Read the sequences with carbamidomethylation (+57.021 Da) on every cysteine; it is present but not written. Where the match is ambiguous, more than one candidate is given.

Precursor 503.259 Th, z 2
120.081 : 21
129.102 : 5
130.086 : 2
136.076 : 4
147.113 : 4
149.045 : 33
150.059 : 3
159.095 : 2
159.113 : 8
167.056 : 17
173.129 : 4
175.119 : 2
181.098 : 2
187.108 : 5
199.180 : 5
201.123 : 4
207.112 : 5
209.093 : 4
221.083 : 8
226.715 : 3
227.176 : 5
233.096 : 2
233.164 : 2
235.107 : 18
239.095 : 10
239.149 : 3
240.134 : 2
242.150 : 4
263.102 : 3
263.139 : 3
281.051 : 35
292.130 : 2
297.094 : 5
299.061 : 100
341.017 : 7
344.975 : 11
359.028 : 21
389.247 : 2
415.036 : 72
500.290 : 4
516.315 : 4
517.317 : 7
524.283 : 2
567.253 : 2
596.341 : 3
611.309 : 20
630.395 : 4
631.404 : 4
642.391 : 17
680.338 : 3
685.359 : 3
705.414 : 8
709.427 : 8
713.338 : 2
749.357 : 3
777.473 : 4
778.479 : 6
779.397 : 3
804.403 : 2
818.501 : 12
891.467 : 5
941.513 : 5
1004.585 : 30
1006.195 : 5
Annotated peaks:
y1	150.059
y2	297.094
y6	749.357
b5	596.341
b6	709.427
y2-64	233.096
y6-64	685.359
b2-18	239.149
b2-17	240.134
Top candidate: KQPELLM[+15.9949]M - medium

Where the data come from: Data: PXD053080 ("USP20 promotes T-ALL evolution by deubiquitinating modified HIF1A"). Organism of origin: Homo sapiens. Sample details: material: cell lysate immunoprecipitate; genotype: USP20-Flag overexpression; treatment: control IgG pull-down. The protein sample was treated with trypsin for digestion. Mass spectrometer used: Orbitrap Exploris 480. Note that fragments of known charge are reported as if singly charged.